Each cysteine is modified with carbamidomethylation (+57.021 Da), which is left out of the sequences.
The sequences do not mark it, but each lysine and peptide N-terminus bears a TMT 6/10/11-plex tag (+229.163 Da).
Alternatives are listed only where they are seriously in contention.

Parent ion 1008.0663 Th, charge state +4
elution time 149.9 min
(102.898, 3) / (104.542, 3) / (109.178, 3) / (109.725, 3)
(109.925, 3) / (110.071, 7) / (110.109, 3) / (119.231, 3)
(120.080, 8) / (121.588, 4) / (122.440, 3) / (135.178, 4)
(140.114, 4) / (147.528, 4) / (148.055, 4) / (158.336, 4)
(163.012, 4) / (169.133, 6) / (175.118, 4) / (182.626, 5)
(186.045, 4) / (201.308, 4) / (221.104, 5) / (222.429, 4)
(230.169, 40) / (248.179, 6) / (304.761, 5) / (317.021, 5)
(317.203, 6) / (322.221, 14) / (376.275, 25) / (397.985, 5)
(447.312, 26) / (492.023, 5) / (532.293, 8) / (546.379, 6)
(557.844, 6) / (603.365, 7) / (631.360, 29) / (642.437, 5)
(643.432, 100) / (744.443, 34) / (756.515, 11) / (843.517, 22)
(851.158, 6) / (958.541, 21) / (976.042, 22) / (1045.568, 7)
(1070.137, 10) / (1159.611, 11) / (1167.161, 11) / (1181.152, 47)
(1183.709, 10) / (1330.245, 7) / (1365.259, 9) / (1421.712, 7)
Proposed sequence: STNVIVDSGGFDELGGLLKPTVASQNQSLPVAK
Estimated probability: 99%
Alternatives: none found
Modified residues: only the fixed ones | Elemental formula: C170[13C]12H301N42[15N]3O56 | Monoisotopic mass: 4028.2402 Da | Error: -1.0 ppm | Share of listed intensity explained: 73% | Backbone bonds with an ion: 18 of 32 | From protein: ENTH domain-containing protein (PICALM, A0ABI7YWW6) | Protein positions: 497-529 | Species: Felis catus | Measured neutral mass: 4028.236 Da
Ion assignments:
immonium F: 120.080
intact tag: 230.169
b1: 317.203
y4^2: 322.221
y1: 376.275
y2: 447.312
b3: 532.293
y3: 546.379
a4: 603.365
b4: 631.360
y4: 643.432
b5: 744.443
y5: 756.515
b6: 843.517
b7: 958.541
b8: 1045.568
y16^2: 1070.137
b10: 1159.611
b19^2: 1181.152
y19^2: 1183.709
b23^2: 1365.259
b12: 1421.712

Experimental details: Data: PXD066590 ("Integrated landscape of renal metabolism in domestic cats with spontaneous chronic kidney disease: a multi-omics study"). Derived from Felis catus. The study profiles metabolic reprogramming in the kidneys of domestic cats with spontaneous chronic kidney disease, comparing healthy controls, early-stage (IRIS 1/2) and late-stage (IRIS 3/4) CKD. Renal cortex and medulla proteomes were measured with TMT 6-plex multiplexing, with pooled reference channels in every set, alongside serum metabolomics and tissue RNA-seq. The proteins had been digested by trypsin. The instrument was Orbitrap Fusion Lumos.